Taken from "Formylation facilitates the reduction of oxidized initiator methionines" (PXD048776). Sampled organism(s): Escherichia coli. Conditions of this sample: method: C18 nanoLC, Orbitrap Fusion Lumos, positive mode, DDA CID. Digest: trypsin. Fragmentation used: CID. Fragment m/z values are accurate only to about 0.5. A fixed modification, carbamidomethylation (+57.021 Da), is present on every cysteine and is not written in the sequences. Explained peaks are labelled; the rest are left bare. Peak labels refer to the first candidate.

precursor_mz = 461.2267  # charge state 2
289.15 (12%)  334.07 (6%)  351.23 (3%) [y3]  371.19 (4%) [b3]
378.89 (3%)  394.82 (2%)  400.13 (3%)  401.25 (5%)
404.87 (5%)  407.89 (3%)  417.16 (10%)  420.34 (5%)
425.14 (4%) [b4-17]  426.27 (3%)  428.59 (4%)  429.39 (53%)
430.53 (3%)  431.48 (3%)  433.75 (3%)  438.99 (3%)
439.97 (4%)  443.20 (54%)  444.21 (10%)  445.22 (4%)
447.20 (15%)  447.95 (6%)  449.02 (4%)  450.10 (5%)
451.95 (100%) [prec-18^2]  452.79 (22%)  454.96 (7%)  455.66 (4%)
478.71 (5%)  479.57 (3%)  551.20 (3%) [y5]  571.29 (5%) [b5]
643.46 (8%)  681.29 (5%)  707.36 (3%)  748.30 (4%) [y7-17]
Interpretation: RVDAEGM(ox)K, 85% or something else, 15%
Elemental formula: C36H64N12O14S
Calculated monoisotopic mass: 920.4386 Da
Error: +0.3 ppm
Matched intensity: 30%
Backbone bonds with an ion: 2 of 7
Protein match: Adenylosuccinate lyase (purB, P0AB89)
Location: 413-420
Measured neutral mass: 920.439 Da